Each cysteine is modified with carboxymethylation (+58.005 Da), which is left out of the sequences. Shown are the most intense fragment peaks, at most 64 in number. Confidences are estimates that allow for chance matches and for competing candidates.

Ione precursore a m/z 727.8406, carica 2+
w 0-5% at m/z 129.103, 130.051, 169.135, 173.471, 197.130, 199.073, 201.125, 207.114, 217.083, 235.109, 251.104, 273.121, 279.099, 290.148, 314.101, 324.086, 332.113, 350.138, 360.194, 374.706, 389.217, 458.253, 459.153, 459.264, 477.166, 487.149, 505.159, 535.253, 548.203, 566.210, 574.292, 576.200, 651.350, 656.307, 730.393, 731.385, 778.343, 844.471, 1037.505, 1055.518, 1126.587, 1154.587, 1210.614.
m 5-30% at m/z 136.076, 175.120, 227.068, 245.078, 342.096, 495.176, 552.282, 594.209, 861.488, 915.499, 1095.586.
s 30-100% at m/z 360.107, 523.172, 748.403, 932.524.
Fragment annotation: [(175.120, "y1"), (290.148, "y2"), (389.217, "y3"), (552.282, "y4"), (651.350, "y5"), (748.403, "y6"), (374.706, "y6++"), (861.488, "y7"), (932.524, "y8"), (1095.586, "y9"), (1210.614, "y10"), (245.078, "b2"), (360.107, "b3"), (523.172, "b4"), (594.209, "b5"), (273.121, "y2-NH3"), (535.253, "y4-NH3"), (730.393, "y6-H2O"), (915.499, "y8-NH3"), (458.253, "y8-NH3++"), (227.068, "b2-H2O"), (342.096, "b3-H2O"), (505.159, "b4-H2O"), (576.200, "b5-H2O"), (217.083, "a2"), (332.113, "a3"), (495.176, "a4"), (566.210, "a5"), (169.135, "PV-CO internal"), (197.130, "PV internal"), (207.114, "YA-CO internal"), (235.109, "YA internal"), (251.104, "DY-CO internal"), (279.099, "DY internal"), (350.138, "DYA internal"), (360.194, "PVY internal"), (459.264, "PVYV internal"), (574.292, "PVYVD internal"), (136.076, "immonium Y")]
Ranking:
1) (+27.99)-SEDYALPVYVDR: 85%
2) S(+27.99)EDYALPVYVDR: 5%
Formula: C65H95N15O23 | Bond coverage: 10 of 11 | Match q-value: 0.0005 | Precursor neutral mass: 1453.667 Da

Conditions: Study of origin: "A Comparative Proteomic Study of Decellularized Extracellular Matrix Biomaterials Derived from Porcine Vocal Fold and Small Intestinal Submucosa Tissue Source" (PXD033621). The sample was sourced from Sus scrofa. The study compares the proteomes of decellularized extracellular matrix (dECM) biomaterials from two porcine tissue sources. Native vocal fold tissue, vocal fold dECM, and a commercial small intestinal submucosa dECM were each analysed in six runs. Sample conditions: material: vocal fold; treatment: decellularized. The proteins had been digested by trypsin. The mass spectrometer was Orbitrap Fusion.